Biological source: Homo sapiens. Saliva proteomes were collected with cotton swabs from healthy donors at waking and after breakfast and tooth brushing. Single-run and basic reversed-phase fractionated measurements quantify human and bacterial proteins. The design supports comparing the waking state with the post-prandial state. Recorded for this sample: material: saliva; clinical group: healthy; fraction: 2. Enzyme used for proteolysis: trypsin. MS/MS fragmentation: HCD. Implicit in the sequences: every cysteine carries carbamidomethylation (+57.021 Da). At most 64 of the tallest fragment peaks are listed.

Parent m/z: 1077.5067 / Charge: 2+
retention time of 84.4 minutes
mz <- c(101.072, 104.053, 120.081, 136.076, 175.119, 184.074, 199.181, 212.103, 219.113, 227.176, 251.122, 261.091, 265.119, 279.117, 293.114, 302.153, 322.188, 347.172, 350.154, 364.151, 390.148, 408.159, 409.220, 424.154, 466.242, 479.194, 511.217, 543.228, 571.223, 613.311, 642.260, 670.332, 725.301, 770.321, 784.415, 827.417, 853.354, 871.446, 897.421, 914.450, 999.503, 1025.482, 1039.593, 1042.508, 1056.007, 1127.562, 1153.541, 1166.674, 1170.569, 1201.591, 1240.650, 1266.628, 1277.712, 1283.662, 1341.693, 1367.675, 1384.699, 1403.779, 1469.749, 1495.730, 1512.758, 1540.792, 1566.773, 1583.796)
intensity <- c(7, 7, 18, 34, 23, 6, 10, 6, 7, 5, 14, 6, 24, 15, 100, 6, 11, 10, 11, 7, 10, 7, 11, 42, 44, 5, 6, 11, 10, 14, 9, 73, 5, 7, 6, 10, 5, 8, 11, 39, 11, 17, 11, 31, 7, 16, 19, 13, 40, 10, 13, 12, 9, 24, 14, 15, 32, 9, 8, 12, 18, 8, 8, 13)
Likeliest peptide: YEMFAQTLQQSR[Deamidated]GFGSFR
How sure: 0.99
Alternative assignments: none
Modifications: citrullination on R12
Molecular formula: C96H140N26O29S
Calculated mass: 2153.0000 Da
Precursor error: -0.5 ppm
Source protein: Transitional endoplasmic reticulum ATPase (VCP, P55072)
Protein positions: 755-772
Species: Homo sapiens
Measured neutral mass: 2152.999 Da
Stretches of unproven order: Y1-E2
What each peak is: 175.12: y1, 322.19: y2, 409.22: y3, 466.24: y4, 613.31: y5, 670.33: y6, 827.42: y7, 914.45: y8, 1042.51: y9, 1170.57: y10, 1283.66: y11, 1384.70: y12, 1512.76: y13, 1583.80: y14, 293.11: b2, 424.15: b3, 571.22: b4, 642.26: b5, 770.32: b6, 897.42: y8-NH3, 1025.48: y9-NH3, 1153.54: y10-NH3, 1266.63: y11-NH3, 1367.68: y12-NH3, 1495.73: y13-NH3, 1566.77: y14-NH3, 853.35: b7-H2O, 265.12: a2, 543.23: a4, 219.11: internal FA, 251.12: internal MF-CO, 261.09: internal EM, 279.12: internal MF, 347.17: internal FAQ, 350.15: internal MFA, 390.15: internal EMF-H2O, 408.16: internal EMF, 479.19: internal EMFA, 101.07: imm Q, 104.05: imm M, 120.08: imm F, 136.08: imm Y